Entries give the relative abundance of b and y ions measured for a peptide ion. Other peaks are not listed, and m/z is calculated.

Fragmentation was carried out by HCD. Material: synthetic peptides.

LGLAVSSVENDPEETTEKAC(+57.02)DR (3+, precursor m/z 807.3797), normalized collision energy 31
[171.113,16.6] = b2
[175.119,20.1] = y1
[284.197,43.1] = b3
[290.146,4.2] = y2
[355.234,39.3] = b4
[450.177,11.0] = y3
[454.302,10.0] = b5
[490.727,3.3] = y8++
[521.214,16.1] = y4
[555.248,4.2] = y9++
[628.366,3.9] = b7
[649.309,12.9] = y5
[668.296,74.7] = y11++
[725.809,10.1] = y12++
[778.351,7.0] = y6
[782.831,19.7] = y13++
[847.352,41.1] = y14++
[879.399,8.3] = y7
[896.886,24.4] = y15++
[940.402,31.4] = y16++
[980.447,16.8] = y8
[983.918,100.0] = y17++
[1033.453,32.4] = y18++
[1068.971,22.4] = y19++
[1109.489,5.7] = y9
[1154.024,4.2] = y21++
[1238.532,4.3] = y10
[1335.584,48.3] = y11
[1450.611,5.9] = y12
[1564.654,6.2] = y13

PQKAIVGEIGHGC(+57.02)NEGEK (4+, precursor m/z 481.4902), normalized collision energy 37
[147.113,100.0] = y1
[226.119,74.0] = b2
[333.177,57.4] = y3
[354.214,27.9] = b3
[425.251,86.5] = b4
[465.690,56.7] = y8++
[494.201,47.8] = y9++
[538.335,26.0] = b5
[550.743,32.1] = y10++
[643.775,64.1] = y12++
[693.309,35.0] = y13++
[793.315,83.8] = y7
[930.373,27.0] = y8
[987.395,42.6] = y9
[1100.479,18.7] = y10

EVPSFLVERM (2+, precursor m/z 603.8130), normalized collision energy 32
[150.058,5.2] = y1
[229.118,10.9] = b2
[306.159,6.6] = y2
[435.202,19.7] = y3
[489.758,72.4] = y8++
[534.270,38.1] = y4
[647.354,52.6] = y5
[794.423,72.9] = y6
[881.455,82.0] = y7
[978.508,100.0] = y8

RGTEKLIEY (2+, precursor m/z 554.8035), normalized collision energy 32
[182.081,100.0] = y1
[286.661,7.3] = b5++
[311.124,17.2] = y2
[343.203,30.5] = b6++
[399.745,31.9] = b7++
[444.220,21.5] = b4
[464.267,29.7] = b8++
[572.315,87.1] = b5
[685.399,91.5] = b6
[798.483,75.8] = b7
[927.526,13.8] = b8

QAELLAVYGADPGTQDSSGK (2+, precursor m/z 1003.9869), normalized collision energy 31
[147.113,2.8] = y1
[200.103,4.7] = b2
[204.134,3.3] = y2
[329.146,13.8] = b3
[378.198,5.5] = y4
[442.230,18.1] = b4
[493.225,4.6] = y5
[555.314,14.2] = b5
[621.284,4.1] = y6
[626.351,19.8] = b6
[722.332,2.4] = y7
[725.419,8.1] = b7
[779.353,4.5] = y8
[876.406,100.0] = y9
[991.433,10.9] = y10
[1062.470,5.6] = y11
[1119.491,21.9] = y12
[1282.555,28.2] = y13
[1381.623,9.5] = y14
[1452.660,11.0] = y15
[1565.744,2.8] = y16

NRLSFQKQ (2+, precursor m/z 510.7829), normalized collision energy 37
[147.076,57.2] = y1
[236.137,1.8] = b4++
[271.151,19.2] = b2
[275.171,30.2] = y2
[309.672,1.4] = b5++
[373.701,0.7] = b6++
[384.235,9.6] = b3
[403.230,1.6] = y3
[437.748,2.4] = b7++
[471.267,41.0] = b4
[618.336,72.9] = b5
[637.330,1.5] = y5
[746.394,100.0] = b6
[750.414,1.1] = y6
[874.489,46.0] = b7

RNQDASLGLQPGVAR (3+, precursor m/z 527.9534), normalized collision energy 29
[175.119,2.9] = y1
[201.627,0.2] = y4++
[246.156,3.7] = y2
[250.153,17.2] = y5++
[257.622,0.7] = b4++
[271.151,0.3] = b2
[293.141,0.7] = b5++
[314.182,0.6] = y6++
[336.657,2.4] = b6++
[345.224,1.1] = y3
[393.199,1.9] = b7++
[399.210,1.1] = b3
[402.246,7.3] = y4
[421.709,9.7] = b8++
[478.251,1.5] = b9++
[499.293,100.0] = y10++
[499.299,100.0] = y5
[514.237,5.1] = b4
[542.281,0.5] = b10++
[585.274,5.1] = b5
[590.807,0.3] = b11++
[592.325,0.4] = y12++
[627.357,16.3] = y6
[672.306,16.8] = b6
[713.376,0.2] = y14++
[740.441,3.2] = y7
[785.390,9.3] = b7
[797.463,11.0] = y8
[842.411,39.8] = b8
[910.547,0.9] = y9
[955.496,9.9] = b9
[997.579,0.5] = y10
[1083.554,5.2] = b10

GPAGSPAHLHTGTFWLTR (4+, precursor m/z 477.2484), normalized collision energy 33
[155.081,41.2] = b2
[175.119,33.6] = y1
[195.129,1.9] = y3++
[226.119,12.7] = b3
[276.167,42.8] = y2
[283.140,3.2] = b4
[288.169,2.0] = y4++
[370.172,4.5] = b5
[389.251,100.0] = y3
[463.236,6.2] = b10++
[512.940,3.2] = y13+++
[513.759,6.1] = b11++
[538.262,2.4] = b7
[542.270,8.2] = b12++
[559.791,1.8] = y9++
[575.330,83.3] = y4
[592.794,9.7] = b13++
[684.862,6.4] = y11++
[720.381,3.4] = y12++
[722.398,21.7] = y5
[768.907,10.1] = y13++
[788.405,2.8] = b9
[812.423,2.4] = y14++
[823.446,8.9] = y6
[840.934,2.8] = y15++
[880.468,12.0] = y7
[981.515,9.5] = y8
[1118.574,11.1] = y9
[1231.658,2.8] = y10

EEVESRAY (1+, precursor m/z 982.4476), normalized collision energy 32
[253.118,11.2] = y2
[259.092,39.4] = b2
[358.161,20.2] = b3
[487.203,11.7] = b4
[496.251,100.0] = y4
[724.362,64.2] = y6
[730.337,55.2] = b6
[801.374,25.8] = b7
[853.405,31.3] = y7

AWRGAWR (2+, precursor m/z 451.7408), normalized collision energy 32
[175.119,78.9] = y1
[258.124,35.5] = b2
[271.645,0.9] = b5++
[323.183,14.0] = y5++
[361.198,6.7] = y2
[364.685,3.8] = b6++
[414.225,16.9] = b3
[416.222,12.2] = y6++
[432.235,7.1] = y3
[471.246,10.4] = b4
[489.257,100.0] = y4
[542.283,38.7] = b5
[645.358,2.2] = y5
[728.363,44.8] = b6